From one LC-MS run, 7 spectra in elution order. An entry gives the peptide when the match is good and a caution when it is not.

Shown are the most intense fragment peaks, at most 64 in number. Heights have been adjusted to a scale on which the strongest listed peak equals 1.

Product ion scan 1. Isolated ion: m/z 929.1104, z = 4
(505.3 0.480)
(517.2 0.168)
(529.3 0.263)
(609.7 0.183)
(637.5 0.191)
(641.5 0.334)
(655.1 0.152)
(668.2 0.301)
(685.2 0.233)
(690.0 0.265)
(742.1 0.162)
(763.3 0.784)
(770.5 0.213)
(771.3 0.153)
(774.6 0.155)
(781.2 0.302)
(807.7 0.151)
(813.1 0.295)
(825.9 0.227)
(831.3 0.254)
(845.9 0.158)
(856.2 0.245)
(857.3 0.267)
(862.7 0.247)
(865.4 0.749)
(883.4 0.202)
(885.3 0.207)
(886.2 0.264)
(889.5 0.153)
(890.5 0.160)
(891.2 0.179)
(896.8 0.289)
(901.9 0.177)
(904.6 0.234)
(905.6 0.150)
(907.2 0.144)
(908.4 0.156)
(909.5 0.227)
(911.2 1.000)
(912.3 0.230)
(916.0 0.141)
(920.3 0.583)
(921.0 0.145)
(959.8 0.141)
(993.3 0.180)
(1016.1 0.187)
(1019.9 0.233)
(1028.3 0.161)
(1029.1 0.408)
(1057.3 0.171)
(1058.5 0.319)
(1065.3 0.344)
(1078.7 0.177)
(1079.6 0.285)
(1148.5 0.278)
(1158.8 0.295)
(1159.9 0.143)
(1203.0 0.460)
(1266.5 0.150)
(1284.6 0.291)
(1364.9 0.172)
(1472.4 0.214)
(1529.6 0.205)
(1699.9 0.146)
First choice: [TMT6plex]-C[Carbamidomethyl]DQHTDC[Carbamidomethyl]YSC[Carbamidomethyl]TANTNDC[Carbamidomethyl]HWC[Carbamidomethyl]NDHC[Carbamidomethyl]VPR at M+1
Confidence in the match: 0.95
Other possibilities: none
Order not fixed by the main ion series: C1-D2, Q3-H4, T5-T11, N13-T14, N15-W19, C20-D22, H23-R27
Assignments:
- y5, 668.2
- y8, 1057.3
- y8 2+, 529.3
- y13 2+, 885.3
- y15 2+, 993.3
- y16 2+, 1028.3
- y23 2+, 1472.4
- b2, 505.3
- b19 3+, 886.2

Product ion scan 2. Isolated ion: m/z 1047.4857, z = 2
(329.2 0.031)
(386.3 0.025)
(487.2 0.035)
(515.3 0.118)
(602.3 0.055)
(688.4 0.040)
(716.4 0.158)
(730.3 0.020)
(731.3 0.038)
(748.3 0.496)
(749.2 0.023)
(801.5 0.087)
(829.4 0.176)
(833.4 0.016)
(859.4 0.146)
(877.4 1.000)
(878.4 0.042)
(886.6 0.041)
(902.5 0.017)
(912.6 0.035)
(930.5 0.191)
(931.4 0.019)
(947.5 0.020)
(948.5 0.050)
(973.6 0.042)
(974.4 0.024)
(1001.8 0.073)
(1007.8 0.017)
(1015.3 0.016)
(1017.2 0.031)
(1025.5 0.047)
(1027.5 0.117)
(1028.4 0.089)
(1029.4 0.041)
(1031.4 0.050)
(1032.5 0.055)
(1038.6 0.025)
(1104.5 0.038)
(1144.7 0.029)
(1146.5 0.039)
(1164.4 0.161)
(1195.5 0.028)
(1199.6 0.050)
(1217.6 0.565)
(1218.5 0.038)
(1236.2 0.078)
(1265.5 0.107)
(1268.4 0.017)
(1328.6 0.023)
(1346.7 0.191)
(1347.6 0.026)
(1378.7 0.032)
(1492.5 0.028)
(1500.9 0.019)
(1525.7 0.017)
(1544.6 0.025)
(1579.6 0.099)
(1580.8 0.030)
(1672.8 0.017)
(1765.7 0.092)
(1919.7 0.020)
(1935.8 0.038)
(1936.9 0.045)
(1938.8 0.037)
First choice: [TMT6plex]-VGESNLTN[Deamidated]GDEPTQC[Carbamidomethyl]SR
Confidence in the match: 0.99
Other possibilities: none
Order not fixed by the main ion series: N8-D10, P12-T13, C15-R17
Assignments:
- y6, 748.3
- y7, 877.4
- y10, 1164.4
- y11, 1265.5
- y12, 1378.7
- y13, 1492.5
- y14, 1579.6
- y16, 1765.7
- b1, 329.2
- b2, 386.3
- b3, 515.3
- b4, 602.3
- b5, 716.4
- b6, 829.4
- b7, 930.5
- b10, 1217.6
- b11, 1346.7
- b13, 1544.6
- b14, 1672.8
- y6-H2O, 730.3
- y6-NH3, 731.3
- y7-H2O, 859.4
- y9-H2O, 1031.4
- y9-NH3, 1032.5
- y10-H2O, 1146.5
- b7-H2O, 912.6
- b8-H2O, 1027.5
- b10-H2O, 1199.6
- b11-H2O, 1328.6
- a3, 487.2
- a5, 688.4
- a6, 801.5
- a7, 902.5
- precursor-H2O 2+, 1038.6
- y6 isotope, 749.2
- y7 isotope, 878.4
- b7 isotope, 931.4
- b10 isotope, 1218.5
- b11 isotope, 1347.6
- y14 isotope, 1580.8

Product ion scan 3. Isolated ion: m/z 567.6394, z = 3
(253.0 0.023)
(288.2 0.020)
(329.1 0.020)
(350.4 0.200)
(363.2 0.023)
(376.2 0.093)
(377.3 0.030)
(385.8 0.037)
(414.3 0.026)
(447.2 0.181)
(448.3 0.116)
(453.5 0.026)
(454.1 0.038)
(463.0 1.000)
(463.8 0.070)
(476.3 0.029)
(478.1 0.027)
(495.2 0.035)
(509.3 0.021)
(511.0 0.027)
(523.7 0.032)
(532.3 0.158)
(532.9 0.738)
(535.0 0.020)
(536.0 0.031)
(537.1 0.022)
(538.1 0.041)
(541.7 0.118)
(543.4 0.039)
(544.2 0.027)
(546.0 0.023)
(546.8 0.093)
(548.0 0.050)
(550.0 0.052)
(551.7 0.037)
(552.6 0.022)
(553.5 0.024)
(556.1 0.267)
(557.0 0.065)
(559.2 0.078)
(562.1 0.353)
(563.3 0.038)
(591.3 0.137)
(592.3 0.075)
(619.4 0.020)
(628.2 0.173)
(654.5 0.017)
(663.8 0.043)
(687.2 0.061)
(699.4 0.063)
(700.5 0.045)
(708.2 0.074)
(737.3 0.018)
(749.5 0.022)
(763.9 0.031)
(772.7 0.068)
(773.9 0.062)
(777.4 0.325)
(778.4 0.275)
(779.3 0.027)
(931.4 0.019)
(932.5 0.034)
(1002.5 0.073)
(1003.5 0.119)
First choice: [TMT6plex]-VFN[Deamidated]GEPGAHDAK[TMT6plex]
Confidence in the match: 0.98
Other possibilities: none
Order not fixed by the main ion series: G4-E5, H9-D10
Assignments:
- y1, 376.2
- y2, 447.2
- y4, 699.4
- y4 2+, 350.4
- y6 2+, 414.3
- y7 2+, 463.0
- y9 2+, 556.1
- b1, 329.1
- b2, 476.3
- b3, 591.3
- b5, 777.4
- b7, 931.4
- b8, 1002.5
- b10 2+, 628.2
- y9-H2O 2+, 546.8
- y1 isotope, 377.3

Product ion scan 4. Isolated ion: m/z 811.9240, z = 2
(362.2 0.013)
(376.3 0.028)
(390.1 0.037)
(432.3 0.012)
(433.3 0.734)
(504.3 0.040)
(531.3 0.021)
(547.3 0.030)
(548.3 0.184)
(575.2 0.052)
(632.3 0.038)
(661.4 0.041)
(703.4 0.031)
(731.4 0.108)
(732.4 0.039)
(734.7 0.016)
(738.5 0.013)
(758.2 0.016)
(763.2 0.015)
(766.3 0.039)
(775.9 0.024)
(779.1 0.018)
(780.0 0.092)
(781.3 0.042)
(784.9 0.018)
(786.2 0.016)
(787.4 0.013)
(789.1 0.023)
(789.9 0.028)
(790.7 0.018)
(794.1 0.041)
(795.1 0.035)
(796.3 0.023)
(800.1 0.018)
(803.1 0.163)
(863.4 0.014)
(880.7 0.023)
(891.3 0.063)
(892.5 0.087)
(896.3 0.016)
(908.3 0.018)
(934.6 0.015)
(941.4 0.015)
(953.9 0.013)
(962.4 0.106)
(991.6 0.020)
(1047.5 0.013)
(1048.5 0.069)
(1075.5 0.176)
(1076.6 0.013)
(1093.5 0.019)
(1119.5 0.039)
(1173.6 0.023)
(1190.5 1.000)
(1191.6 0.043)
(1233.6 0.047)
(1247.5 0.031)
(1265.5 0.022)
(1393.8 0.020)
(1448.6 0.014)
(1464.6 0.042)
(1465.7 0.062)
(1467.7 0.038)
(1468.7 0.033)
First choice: [TMT6plex]-C[Carbamidomethyl]NAGVC[Carbamidomethyl]ALN[Deamidated]GK[TMT6plex]
Confidence in the match: 0.99
Other possibilities: none
Order not fixed by the main ion series: none
Assignments:
- y1, 376.3
- y2, 433.3
- y3, 548.3
- y4, 661.4
- y6, 892.5
- y8, 1048.5
- y9, 1119.5
- y10, 1233.6
- b1, 390.1
- b2, 504.3
- b3, 575.2
- b4, 632.3
- b5, 731.4
- b6, 891.3
- b7, 962.4
- b8, 1075.5
- b9, 1190.5
- b10, 1247.5
- y3-NH3, 531.3
- b9-NH3, 1173.6
- a3, 547.3
- a5, 703.4
- precursor-H2O 2+, 803.1
- b8 isotope, 1076.6
- b9 isotope, 1191.6

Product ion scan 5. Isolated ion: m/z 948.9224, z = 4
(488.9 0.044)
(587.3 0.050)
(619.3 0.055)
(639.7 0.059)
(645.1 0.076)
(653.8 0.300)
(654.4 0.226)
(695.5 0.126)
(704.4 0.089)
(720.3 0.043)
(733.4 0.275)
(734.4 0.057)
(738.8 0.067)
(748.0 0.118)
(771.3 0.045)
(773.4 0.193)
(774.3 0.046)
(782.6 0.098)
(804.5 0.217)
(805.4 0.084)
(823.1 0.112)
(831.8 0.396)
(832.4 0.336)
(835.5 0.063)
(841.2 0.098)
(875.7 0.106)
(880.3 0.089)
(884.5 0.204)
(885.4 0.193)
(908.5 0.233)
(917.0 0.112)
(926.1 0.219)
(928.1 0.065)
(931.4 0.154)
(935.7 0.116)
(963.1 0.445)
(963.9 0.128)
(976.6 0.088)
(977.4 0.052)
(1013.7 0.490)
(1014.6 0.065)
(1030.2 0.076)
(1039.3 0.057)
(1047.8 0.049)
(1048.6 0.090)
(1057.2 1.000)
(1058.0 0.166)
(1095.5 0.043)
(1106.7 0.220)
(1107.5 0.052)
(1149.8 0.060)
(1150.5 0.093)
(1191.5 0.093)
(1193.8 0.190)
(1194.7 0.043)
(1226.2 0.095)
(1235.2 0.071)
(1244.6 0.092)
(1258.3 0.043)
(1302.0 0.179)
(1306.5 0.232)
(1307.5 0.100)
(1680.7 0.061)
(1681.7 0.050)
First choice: [TMT6plex]-SETSVAN[Deamidated]GSQSESSVSTPSASFEPNNTC[Carbamidomethyl]ENSQSR
Confidence in the match: 0.80
Other possibilities: other - 0.20
Assignments:
- y6, 720.3
- y7, 880.3
- y9, 1095.5
- y11, 1306.5
- y11 2+, 653.8
- y14 2+, 835.5
- y17 2+, 963.1
- y18 2+, 1013.7
- y19 2+, 1057.2
- y20 2+, 1106.7
- y21 2+, 1150.5
- y22 2+, 1193.8
- y23 2+, 1258.3
- y24 2+, 1302.0
- b5, 733.4
- b6, 804.5
- b8, 976.6
- b12 2+, 704.4
- b13 2+, 748.0
- b15, 1680.7
- b15 2+, 841.2
- b16 2+, 884.5
- b17-H2O 2+, 926.1
- b23-H2O 2+, 1235.2
- b10 or y10-H2O, 1191.5
- b5 isotope, 734.4
- b6 isotope, 805.4
- b8 isotope, 977.4
- y11 isotope, 1307.5
- b15 isotope, 1681.7

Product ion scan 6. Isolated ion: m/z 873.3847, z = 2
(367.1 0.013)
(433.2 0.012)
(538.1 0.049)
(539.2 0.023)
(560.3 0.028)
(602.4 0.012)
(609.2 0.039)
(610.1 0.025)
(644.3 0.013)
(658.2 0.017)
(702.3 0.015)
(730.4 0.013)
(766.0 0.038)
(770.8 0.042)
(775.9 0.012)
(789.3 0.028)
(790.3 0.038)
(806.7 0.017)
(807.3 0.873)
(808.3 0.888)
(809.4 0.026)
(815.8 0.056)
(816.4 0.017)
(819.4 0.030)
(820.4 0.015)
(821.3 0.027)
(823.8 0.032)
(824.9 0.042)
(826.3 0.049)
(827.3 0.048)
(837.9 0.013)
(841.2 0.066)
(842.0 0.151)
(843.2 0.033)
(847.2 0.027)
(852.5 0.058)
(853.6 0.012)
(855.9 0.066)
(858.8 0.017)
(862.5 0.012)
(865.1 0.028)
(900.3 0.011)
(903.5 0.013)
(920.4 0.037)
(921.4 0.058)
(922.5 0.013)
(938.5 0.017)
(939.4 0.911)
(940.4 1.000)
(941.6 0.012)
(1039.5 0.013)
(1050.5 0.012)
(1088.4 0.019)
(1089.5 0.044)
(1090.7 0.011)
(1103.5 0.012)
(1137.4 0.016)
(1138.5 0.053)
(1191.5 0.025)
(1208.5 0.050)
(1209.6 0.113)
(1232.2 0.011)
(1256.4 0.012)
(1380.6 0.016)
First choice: [TMT6plex]-SSSS[Phospho]PALPTAGNC[Carbamidomethyl]TS
Confidence in the match: 0.60
Other possibilities: [TMT6plex]-SSS[Phospho]SPALPTAGNC[Carbamidomethyl]TS - 0.15; [TMT6plex]-SS[Phospho]SSPALPTAGNC[Carbamidomethyl]TS - 0.15; [TMT6plex]-S[Phospho]SSSPALPTAGNC[Carbamidomethyl]TS - 0.05
Same sequence; the site is what is uncertain.
Assignments (top candidate):
- y3, 367.1
- y5, 538.1
- y6, 609.2
- y8, 807.3
- y9, 920.4
- b6, 826.3
- b7, 939.4
- b10, 1208.5
- y8-H2O, 789.3
- y8-NH3, 790.3
- b4-H3PO4, 560.3
- b6-H2O, 808.3
- b7-H2O, 921.4
- b8-H3PO4, 938.5
- b9-H3PO4, 1039.5
- b10-NH3, 1191.5
- y5 isotope, 539.2
- b6-H2O isotope, 809.4
- b7-H2O isotope, 922.5

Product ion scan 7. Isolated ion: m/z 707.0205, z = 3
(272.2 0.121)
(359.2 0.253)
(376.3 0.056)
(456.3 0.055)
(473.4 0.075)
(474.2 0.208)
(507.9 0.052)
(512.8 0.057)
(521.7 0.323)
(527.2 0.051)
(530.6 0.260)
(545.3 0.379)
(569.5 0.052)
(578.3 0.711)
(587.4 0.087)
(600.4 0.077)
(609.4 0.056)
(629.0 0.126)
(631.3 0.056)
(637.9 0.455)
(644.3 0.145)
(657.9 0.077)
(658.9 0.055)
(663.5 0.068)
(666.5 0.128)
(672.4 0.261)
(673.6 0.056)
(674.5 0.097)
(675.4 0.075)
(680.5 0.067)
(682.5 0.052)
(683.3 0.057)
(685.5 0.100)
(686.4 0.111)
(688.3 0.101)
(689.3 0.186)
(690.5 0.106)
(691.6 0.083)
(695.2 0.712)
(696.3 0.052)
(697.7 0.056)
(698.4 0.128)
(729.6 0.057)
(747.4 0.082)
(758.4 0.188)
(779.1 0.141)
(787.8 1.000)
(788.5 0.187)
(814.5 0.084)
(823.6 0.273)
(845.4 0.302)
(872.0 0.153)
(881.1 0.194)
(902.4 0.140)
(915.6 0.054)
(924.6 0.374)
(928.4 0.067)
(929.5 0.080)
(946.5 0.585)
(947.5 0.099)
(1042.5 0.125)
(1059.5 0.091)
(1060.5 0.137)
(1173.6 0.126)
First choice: [TMT6plex]-GTEN[Deamidated]GVNGTLTSNVADSPR
Confidence in the match: 0.75
Other possibilities: other - 0.25
Assignments:
- y2, 272.2
- y3, 359.2
- y4, 474.2
- y5, 545.3
- y6, 644.3
- y7, 758.4
- y8, 845.4
- y9, 946.5
- y10, 1059.5
- y12 2+, 609.4
- y13 2+, 666.5
- b5, 689.3
- b7, 902.4
- b9, 1060.5
- b10, 1173.6
- b10 2+, 587.4
- b11 2+, 637.9
- b14 2+, 787.8
- b15 2+, 823.6
- b16 2+, 881.1
- b17 2+, 924.6
- y4-H2O, 456.3
- y5-H2O, 527.2
- y9-NH3, 929.5
- y12-H2O 2+, 600.4
- b10-H2O 2+, 578.3
- b11-H2O 2+, 629.0
- b13-H2O 2+, 729.6
- b14-H2O 2+, 779.1
- b15-H2O 2+, 814.5
- b16-H2O 2+, 872.0
- b17-H2O 2+, 915.6
- y10 2+ or b9 2+, 530.6
- b12-H2O 2+ or b5-NH3, 672.4
- b9-H2O or y10-NH3, 1042.5
- y9 isotope, 947.5

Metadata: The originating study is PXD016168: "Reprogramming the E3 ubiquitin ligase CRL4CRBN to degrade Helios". The analysed material came from Homo sapiens. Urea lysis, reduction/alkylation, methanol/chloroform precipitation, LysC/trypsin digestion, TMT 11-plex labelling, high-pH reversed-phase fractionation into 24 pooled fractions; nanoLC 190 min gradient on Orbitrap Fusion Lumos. Protease: trypsin. Acquisition: CID on Orbitrap Fusion Lumos. Fragments were measured at unit resolution, so match them within 0.5 m/z.